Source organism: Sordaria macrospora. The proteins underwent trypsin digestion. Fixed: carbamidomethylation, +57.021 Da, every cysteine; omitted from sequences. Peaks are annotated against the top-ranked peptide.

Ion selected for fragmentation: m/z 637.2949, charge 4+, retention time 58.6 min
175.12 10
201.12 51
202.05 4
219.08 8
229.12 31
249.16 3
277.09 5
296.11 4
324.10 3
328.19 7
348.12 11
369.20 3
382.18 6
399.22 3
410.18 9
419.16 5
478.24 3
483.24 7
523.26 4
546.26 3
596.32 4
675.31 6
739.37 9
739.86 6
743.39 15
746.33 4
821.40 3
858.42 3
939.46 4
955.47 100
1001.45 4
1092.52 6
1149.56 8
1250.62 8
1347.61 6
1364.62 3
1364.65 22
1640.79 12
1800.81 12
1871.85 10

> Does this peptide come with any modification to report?
Yes, as follows: oxidation on M5.

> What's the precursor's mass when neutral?
2545.150 Da, calculated as (m/z − 1.00728) × 4.

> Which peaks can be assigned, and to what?
175.12 y1 +R
369.20 y3 +GH
483.24 y4 +N
596.32 y5 +L
743.39 y6 +F
858.42 y7 +D
955.47 y8 +P
478.24 y8^2
1092.52 y9 +H
1149.56 y10 +G
1250.62 y11 +T
1364.65 y12 +N
739.37 y13^2 +I
1640.79 y14 +Y
1800.81 y15 +C
1871.85 y16 +A
229.12 b2 +DL
328.19 b3 +V
399.22 b4 +A
546.26 b5 +M[Oxidation]
675.31 b6 +E
746.33 b7 +A
1347.61 y12-NH3
201.12 a2
219.08 internal-AM[Oxidation]
277.09 internal-M[Oxidation]E
296.11 internal-CY-CO
324.10 internal-CY
348.12 internal-AM[Oxidation]E
410.18 internal-NTGH
419.16 internal-AM[Oxidation]EA

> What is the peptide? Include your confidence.
DLVAM[Oxidation]EACYINTGHPDFLNGHR, 99%

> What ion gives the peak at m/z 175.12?
m/z: 175.12 | Ion: y1 | Description: the last residue (R), charge 1+

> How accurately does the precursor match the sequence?
theoretical_mz=637.2942; error=+1.0 ppm.